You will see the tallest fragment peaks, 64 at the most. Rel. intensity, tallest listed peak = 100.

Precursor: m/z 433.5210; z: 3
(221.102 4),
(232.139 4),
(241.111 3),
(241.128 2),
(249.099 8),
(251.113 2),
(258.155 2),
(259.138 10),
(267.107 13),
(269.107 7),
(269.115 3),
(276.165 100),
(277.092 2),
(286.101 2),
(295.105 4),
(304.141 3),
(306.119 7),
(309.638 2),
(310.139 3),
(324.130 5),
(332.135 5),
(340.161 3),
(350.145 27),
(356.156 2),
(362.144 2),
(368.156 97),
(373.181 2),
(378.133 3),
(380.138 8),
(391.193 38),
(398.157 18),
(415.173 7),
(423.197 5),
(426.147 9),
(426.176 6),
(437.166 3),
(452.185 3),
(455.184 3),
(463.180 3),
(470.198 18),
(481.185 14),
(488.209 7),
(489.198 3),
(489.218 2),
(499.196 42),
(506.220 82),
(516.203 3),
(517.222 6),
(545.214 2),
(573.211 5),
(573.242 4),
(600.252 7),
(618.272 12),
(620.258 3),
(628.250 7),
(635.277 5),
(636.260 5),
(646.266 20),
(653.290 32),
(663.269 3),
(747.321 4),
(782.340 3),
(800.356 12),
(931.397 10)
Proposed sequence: TEHMFFDDTR
Assignment confidence: 99%
Mass error: +1.1 ppm
Matched intensity: 76%
Cleavages seen: 6 of 9
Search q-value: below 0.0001
Protein: Pyruvate, phosphate dikinase (CCNA_01538, A0A0H3C7L8)
Residues: 582-591
Taxon: Caulobacter vibrioides
Measured neutral mass: 1297.541 Da
Order taken from the database: T1-H3, T9-R10
Peak identities:
276.165 y2
391.193 y3
506.220 y4
653.290 y5
800.356 y6
931.397 y7
368.156 b3
499.196 b4
646.266 b5
258.155 y2-H2O
259.138 y2-NH3
373.181 y3-H2O
488.209 y4-H2O
489.198 y4-NH3
635.277 y5-H2O
636.260 y5-NH3
782.340 y6-H2O
350.145 b3-H2O
481.185 b4-H2O
628.250 b5-H2O
340.161 a3
618.272 a5
241.111 int. HM-CO
249.099 int. EH-H2O
267.107 int. EH
269.107 int. HM
545.214 int. EHMF

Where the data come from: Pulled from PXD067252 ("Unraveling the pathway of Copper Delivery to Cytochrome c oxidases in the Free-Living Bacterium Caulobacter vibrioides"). The sample derives from Caulobacter vibrioides NA1000. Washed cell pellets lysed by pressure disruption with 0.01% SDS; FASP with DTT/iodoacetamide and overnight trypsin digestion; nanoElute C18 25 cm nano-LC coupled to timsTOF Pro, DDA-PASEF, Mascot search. Sample details: strain: NA1000; material: whole cells. Peptides were generated by digestion with trypsin. The measurements were made on timsTOF Pro.